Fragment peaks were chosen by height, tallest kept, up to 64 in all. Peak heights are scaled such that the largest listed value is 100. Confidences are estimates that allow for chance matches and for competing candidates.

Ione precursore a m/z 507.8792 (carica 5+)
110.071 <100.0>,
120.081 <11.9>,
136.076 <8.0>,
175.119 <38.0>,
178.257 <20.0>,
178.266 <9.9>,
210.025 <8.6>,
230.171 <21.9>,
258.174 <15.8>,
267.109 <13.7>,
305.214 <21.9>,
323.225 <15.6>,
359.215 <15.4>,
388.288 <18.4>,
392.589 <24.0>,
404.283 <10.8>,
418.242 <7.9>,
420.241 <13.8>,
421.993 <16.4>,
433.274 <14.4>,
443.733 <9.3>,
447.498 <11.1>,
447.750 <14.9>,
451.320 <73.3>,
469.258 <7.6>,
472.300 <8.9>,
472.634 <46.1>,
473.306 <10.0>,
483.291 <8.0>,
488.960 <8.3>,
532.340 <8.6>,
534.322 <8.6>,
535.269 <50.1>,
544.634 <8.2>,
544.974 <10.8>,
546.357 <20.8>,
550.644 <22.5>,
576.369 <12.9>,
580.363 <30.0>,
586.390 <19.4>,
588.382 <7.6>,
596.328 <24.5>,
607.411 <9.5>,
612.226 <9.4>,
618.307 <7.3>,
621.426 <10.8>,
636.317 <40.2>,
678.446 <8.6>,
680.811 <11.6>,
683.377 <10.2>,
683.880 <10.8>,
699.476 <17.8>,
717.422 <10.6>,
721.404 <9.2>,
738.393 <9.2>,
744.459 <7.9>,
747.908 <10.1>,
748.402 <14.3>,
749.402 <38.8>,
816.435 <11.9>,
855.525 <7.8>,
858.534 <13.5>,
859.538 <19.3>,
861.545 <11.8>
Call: [TMTpro]-DDTLHETEDVK[TMTpro]EAIRR
Match probability: 0.99
Theoretical neutral mass: 2534.3586 Da | Error: +0.4 ppm | Taxon: Mus musculus | Neutral mass: 2534.360 Da | Stretches of unproven order: E6-D9, V10-E12, A13-R15
Ions assigned:
immonium H: 110.071
y1: 175.119
y4(2+): 258.174
tag ion: 305.214
y7(3+): 392.589
b1: 420.241
b5(2+): 443.733
b2: 535.269
y11(3+): 550.644
y7(2+): 588.382
y12(3+): 596.328
b3-H2O: 618.307
b3: 636.317
b9(2+): 680.811
a4: 721.404
b4: 749.402

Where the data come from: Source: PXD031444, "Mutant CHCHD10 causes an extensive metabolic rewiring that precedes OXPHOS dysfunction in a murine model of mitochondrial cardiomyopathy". The sample derives from Mus musculus. Experimental condition: material: heart. Digestion protease: trypsin. The fragmentation method was HCD, and the measurements were made on Orbitrap Fusion Lumos.